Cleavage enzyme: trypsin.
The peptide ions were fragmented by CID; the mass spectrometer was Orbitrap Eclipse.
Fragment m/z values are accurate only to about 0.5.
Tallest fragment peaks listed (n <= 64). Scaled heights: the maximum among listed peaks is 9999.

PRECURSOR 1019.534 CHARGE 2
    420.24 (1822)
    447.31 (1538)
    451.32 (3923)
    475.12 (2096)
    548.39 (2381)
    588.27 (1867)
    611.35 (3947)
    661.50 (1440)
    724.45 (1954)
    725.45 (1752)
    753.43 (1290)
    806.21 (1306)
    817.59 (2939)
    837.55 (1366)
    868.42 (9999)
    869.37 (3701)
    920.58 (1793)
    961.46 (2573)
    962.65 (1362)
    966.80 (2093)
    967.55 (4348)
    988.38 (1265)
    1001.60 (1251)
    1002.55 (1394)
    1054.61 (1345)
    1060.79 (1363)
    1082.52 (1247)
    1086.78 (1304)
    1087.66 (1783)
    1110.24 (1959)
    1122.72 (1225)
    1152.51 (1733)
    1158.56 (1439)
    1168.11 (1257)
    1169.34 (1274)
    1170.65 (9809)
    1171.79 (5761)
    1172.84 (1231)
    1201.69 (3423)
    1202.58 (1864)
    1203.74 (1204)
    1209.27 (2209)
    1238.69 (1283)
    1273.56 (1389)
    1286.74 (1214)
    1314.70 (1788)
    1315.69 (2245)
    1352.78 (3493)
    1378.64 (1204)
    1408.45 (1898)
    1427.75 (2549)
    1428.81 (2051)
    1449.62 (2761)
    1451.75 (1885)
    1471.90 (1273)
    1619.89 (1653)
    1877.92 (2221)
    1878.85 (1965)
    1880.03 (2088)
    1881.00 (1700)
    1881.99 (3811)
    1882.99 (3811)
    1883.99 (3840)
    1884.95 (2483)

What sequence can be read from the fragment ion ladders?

A neutral mass of 2037.053 Da follows from the precursor at m/z 1019.534 with charge 2+.

y series, read from the C-terminus, starting from water plus a proton (19.018):
y1 451.32: +432.30 = K(+304.21)
y2 611.35: +160.03 = C(+57.02)
y3 724.45: +113.10 = L/I
y4 837.55: +113.10 = L/I
y? 1170.65: +333.10 = a gap that may be F + W, or M(+15.99) + W (this step gives no order)
y? 1471.90: +301.25 = a gap that may be D + W (this step gives no order)
Remainder from the last y ion to MH+: 566.16 = a gap that may be D + F, or D + M(+15.99), or M + M, or V + Y, after taking off the terminal +304.21 (this step gives no order)

Reading from the N-terminal end, the b series starts at a proton (1.007):
b1 420.24: +419.23 = D with the terminal +304.21
b3 753.43: +333.19 = a gap that may be F + W, or M(+15.99) + W (this step gives no order)
b4 868.42: +114.99 = D
b? 1201.69: +333.27 = a gap that may be F + W, or M(+15.99) + W (this step gives no order)
b? 1314.70: +113.01 = L/I
b? 1427.75: +113.05 = L/I
The whole peptide (MH+ - H2O) lies 592.30 above the last b ion, matching a gap that may be C(+57.02) + K(+304.21) (this step gives no order)

Between the cleavages of b 420.24 and y 1471.90, by the precursor mass: 146.93 = F
Between the cleavages of b 753.43 and y 1471.90, by the precursor mass: 186.26 = W

These steps get as far as [TMTpro]-DFWD[333.27]LLC[Carbamidomethyl]K[TMTpro], leaving the gaps open. L = Leu or Ile.

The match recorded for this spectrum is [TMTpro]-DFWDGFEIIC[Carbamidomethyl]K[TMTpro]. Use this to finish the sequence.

GFE weighs 333.132, for the gap of 333.27.
The peptide's calculated mass is 2037.053 Da.

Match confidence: high, 99%
Annotation: b1 420.24, y1 451.32, y2 611.35, y3 724.45, b3 753.43, y4 837.55, b4 868.42, b4 iso1 869.37, y7 1170.65, y7 iso1 1171.79, b7 1201.69, b7 iso1 1202.58, b8 1314.70, b9 1427.75, b9 iso1 1428.81, y9 1471.90